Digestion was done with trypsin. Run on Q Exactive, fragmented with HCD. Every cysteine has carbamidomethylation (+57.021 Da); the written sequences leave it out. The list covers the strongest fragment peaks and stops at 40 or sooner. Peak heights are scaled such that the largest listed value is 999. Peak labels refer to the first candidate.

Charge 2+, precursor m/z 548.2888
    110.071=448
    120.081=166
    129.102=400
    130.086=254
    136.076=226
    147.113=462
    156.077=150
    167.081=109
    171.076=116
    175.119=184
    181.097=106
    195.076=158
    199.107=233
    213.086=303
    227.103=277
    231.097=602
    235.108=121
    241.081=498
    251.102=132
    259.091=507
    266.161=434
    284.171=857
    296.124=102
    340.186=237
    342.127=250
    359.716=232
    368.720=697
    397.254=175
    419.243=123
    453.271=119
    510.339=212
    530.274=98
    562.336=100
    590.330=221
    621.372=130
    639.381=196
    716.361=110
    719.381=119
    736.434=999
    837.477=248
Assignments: 147.113 (y_1 +K), 284.171 (y_2 +H), 397.254 (y_3 +I), 510.339 (y_4 +L), 639.381 (y_5 +E), 736.434 (y_6 +P), 368.720 (y_6 2+), 837.477 (y_7 +T), 419.243 (y_7 2+), 259.091 (b_2 +EE), 129.102 (y_1-H2O), 130.086 (y_1-NH3), 266.161 (y_2-H2O), 621.372 (y_5-H2O), 359.716 (y_6-H2O 2+), 241.081 (b_2-H2O), 342.127 (b_3-H2O), 231.097 (a_2), 181.097 (TP-H2O internal), 199.107 (TP internal), 227.103 (PE internal), 340.186 (PEL internal), 453.271 (PELI internal), 590.330 (PELIH internal), 110.071 (Imm-H)
Possible peptides:
1. EETPELIHK - very strong, 99%
Modified residues: none
Chemical formula: C48H78N12O17
Precursor mass error: +2.1 ppm
Backbone bonds with an ion: 7 of 8
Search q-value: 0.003
Measured neutral mass: 1094.563 Da
Specificity: one end was not made by the enzyme
Residues whose order the peaks leave open: none